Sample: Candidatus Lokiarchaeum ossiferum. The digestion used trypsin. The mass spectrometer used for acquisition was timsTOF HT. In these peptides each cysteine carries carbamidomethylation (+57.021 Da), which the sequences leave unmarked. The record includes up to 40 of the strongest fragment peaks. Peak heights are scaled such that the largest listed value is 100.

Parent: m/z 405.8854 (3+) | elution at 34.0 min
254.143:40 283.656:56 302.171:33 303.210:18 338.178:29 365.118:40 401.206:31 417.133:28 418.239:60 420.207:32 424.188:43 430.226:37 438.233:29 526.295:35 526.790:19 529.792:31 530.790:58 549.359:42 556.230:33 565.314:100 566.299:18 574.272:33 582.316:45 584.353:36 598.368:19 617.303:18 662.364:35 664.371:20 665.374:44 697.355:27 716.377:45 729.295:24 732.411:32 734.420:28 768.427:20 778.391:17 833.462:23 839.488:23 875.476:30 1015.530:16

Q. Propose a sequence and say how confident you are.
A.
#1 SPGVPNVFDRK [very strong, 98%]

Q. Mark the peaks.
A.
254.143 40 unknown
283.656 56 unknown
302.171 33 unknown
303.210 18 y2
338.178 29 unknown
365.118 40 unknown
401.206 31 unknown
417.133 28 unknown
418.239 60 y3
420.207 32 unknown
424.188 43 unknown
430.226 37 unknown
438.233 29 b5
526.295 35 unknown
526.790 19 unknown
529.792 31 unknown
530.790 58 unknown
549.359 42 unknown
556.230 33 unknown
565.314 100 y4
566.299 18 unknown
574.272 33 unknown
582.316 45 unknown
584.353 36 unknown
598.368 19 unknown
617.303 18 unknown
662.364 35 unknown
664.371 20 y5
665.374 44 unknown
697.355 27 unknown
716.377 45 unknown
729.295 24 unknown
732.411 32 unknown
734.420 28 unknown
768.427 20 unknown
778.391 17 unknown
833.462 23 unknown
839.488 23 unknown
875.476 30 y7
1015.530 16 unknown

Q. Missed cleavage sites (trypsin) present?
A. Uncut after R10; total 1.